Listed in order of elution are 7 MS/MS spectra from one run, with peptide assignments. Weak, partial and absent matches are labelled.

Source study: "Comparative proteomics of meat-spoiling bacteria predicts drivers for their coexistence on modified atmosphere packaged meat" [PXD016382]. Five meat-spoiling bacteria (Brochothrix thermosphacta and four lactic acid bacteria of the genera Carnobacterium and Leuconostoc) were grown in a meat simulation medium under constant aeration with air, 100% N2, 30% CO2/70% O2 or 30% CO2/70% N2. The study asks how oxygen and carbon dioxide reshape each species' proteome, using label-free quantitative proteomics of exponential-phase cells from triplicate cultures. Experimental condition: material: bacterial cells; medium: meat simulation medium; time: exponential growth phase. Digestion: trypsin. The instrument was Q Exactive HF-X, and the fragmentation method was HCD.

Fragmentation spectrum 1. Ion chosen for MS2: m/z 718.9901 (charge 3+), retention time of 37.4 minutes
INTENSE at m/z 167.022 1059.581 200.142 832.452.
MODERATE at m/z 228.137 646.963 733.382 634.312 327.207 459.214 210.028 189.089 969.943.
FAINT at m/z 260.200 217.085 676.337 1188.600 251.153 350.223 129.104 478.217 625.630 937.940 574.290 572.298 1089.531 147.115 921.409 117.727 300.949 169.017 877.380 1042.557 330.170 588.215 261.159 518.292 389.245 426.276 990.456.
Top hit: SEPNM[Oxidation]NDERELSAEEFNK (0.90)
Mods: oxidation on M5 | Share of listed intensity explained: 13% | Bond coverage: 5 of 17
Marked peaks: y1-18 129.10; y1 147.12; a2 189.09; b2 217.09; y2 261.16; y16^3 646.96; y11^2 676.34; y15^2 921.41; y16-64^2 937.94; y16^2 969.94
Probably co-isolated: IHVVLGNDETGER, charge 2, m/z 719.88; its peaks: b2 251.15; b3 350.22; y8 877.38; y9 990.46; y10 1089.53; y11 1188.60

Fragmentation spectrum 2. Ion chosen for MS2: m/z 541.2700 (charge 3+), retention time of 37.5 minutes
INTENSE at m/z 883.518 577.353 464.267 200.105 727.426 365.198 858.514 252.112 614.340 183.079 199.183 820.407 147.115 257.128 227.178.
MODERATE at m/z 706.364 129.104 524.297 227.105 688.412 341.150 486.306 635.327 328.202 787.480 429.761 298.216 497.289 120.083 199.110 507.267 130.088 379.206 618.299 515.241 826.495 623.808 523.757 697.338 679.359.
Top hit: LDFTSQNHGYAVNR (0.60); alternatively other (0.40)
Marked peaks: imm. F 120.08; y11^2 623.81; y6 679.36; y12^2 697.34

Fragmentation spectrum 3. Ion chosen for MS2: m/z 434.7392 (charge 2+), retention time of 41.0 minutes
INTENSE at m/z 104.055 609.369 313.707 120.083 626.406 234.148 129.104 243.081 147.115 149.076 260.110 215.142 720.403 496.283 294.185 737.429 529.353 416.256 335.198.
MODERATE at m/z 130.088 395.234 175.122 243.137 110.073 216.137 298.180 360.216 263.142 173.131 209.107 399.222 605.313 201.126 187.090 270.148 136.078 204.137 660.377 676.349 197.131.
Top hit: MQITTFK (0.99)
Mods: none | Share of listed intensity explained: 58% | Bond coverage: 6 of 6 | Protein match: Uncharacterized protein (KII88_00330, A0AB35FWB1) | Protein positions: 1-7 | Protein's organism: Leuconostoc gelidum
Marked peaks: imm. M 104.06; imm. F 120.08; y1-18 129.10; y1-17 130.09; y1 147.12; internal IT-18 197.13; internal IT 215.14; b2-17 243.08; b2 260.11; y2 294.19; y6-18^2 360.22; y3 395.23; y4 496.28; y5 609.37; y6-17 720.40; y6 737.43

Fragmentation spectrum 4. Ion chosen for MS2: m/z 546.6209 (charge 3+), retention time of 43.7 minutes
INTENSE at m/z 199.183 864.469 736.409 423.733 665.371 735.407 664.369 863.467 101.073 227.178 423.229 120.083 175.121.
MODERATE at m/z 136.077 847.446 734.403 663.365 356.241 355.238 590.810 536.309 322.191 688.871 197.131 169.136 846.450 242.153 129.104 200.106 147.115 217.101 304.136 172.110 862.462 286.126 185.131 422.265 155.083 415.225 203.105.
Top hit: FNPVLTADKTNFDR (0.60); alternatively other (0.40)
Marked peaks: imm. F 120.08; y1 175.12; y10^2 590.81; y12^2 688.87

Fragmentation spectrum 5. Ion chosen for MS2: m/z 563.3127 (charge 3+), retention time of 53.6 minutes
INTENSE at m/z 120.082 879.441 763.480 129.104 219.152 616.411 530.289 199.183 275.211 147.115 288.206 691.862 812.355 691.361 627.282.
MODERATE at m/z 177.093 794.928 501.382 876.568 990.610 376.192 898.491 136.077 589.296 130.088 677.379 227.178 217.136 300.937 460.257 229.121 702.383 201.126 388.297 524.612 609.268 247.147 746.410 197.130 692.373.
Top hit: VPNDNSANLFDLIKK (0.99)
Mods: none | Share of listed intensity explained: 62% | Bond coverage: 11 of 14 | Protein match: PTS system mannose-specific EIIAB component (KII88_09040, A0AB35G189) | Protein positions: 298-312 | Protein's organism: Leuconostoc gelidum
Marked peaks: imm. F 120.08; y1-18 129.10; y1-17 130.09; y1 147.12; b2 197.13; internal LI-28 199.18; internal DL-28 201.13; internal LI 227.18; internal DL 229.12; y2 275.21; internal LFD 376.19; y3 388.30; y4 501.38; y14^3 530.29; b6-18 609.27; y5 616.41; b6 627.28; y6 763.48; y14^2 794.93; b8 812.36; y7 876.57; y8 990.61

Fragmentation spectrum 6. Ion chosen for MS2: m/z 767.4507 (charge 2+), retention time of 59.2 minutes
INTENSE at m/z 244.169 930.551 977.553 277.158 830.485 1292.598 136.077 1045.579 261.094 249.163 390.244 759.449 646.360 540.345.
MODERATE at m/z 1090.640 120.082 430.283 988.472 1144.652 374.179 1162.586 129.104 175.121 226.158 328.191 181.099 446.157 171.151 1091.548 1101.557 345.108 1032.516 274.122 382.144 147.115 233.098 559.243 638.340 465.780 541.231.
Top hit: YLLVDPYATPIIR (0.90)
Mods: none | Share of listed intensity explained: 35% | Bond coverage: 5 of 12
Marked peaks: imm. Y 136.08; y1 175.12; a2 249.16; b2 277.16; internal LVD 328.19; b3 390.24; y8^2 465.78; y8 930.55; y9 1045.58; y10 1144.65

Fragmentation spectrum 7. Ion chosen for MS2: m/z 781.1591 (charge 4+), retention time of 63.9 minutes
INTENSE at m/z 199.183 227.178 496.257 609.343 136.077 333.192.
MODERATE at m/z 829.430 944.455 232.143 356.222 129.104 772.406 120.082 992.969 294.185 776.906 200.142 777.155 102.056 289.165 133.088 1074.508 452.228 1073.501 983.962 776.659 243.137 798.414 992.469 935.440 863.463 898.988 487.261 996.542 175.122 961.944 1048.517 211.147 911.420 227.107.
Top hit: QVDLKPMSPEEAALQM[Oxidation]DLLAHSFFIFK (0.45); alternatively QVDLKPM[Oxidation]SPEEAALQMDLLAHSFFIFK (0.10); alternatively other (0.45)
Too few site-determining ions to place the modification firmly.
Marked peaks, taking the likeliest candidate: imm. E 102.06; imm. F 120.08; y1-18 129.10; a2 200.14; y2 294.19; parent-18^4 776.66; parent-17^4 776.91; parent-17^4 13C 777.16; y13-17^2 798.41; y14^2 863.46; y15^2 898.99; y8 996.54